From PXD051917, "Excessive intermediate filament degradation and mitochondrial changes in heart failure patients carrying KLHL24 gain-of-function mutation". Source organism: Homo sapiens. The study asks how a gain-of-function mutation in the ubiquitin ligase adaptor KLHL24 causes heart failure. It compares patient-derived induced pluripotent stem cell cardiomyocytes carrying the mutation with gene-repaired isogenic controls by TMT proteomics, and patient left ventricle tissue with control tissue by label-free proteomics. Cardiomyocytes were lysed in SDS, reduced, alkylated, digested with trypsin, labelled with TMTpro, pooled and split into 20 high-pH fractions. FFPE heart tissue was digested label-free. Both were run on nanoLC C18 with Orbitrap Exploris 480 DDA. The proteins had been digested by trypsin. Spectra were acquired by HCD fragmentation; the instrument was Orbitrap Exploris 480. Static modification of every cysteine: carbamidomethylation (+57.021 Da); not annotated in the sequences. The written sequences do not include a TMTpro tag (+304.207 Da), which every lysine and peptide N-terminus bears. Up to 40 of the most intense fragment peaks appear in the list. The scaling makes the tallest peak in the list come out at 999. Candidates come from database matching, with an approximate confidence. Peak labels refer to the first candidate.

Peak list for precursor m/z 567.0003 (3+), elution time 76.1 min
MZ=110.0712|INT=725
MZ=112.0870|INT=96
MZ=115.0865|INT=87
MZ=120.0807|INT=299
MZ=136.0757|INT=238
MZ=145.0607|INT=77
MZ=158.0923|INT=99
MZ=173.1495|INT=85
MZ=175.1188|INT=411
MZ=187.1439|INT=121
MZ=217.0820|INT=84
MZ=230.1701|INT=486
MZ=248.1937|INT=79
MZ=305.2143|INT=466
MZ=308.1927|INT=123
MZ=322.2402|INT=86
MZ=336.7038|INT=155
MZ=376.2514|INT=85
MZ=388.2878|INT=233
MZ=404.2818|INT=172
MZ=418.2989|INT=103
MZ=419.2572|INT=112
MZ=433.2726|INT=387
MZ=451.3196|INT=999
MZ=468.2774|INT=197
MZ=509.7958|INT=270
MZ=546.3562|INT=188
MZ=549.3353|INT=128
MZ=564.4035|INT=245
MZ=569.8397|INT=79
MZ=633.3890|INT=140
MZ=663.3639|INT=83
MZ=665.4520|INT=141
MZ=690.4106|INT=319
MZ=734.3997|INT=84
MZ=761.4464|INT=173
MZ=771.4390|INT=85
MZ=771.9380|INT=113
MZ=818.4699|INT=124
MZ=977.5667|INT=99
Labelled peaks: cleaved tag = 305.2143, b1+ = 433.2726, y1+ = 451.3196, b2+ = 546.3562, y2+ = 564.4035, b3+ = 633.3890, y3+ = 665.4520, b4+ = 690.4106, b5+ = 761.4464, b6+ = 818.4699
Sequence: QLSGAGSETLK
Confidence in the match: 0.99
Molecular formula: C61[13C]14H129N15[15N]4O24 | Backbone bonds with an ion: 9 of 10 | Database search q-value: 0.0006 | Protein match: Iron-sulfur cluster transfer protein NUBPL (NUBPL, Q8TB37) | Protein positions: 36-46 | Protein's organism: Homo sapiens | Observed mass: 1697.979 Da | Residues the ladder does not order: S7-E8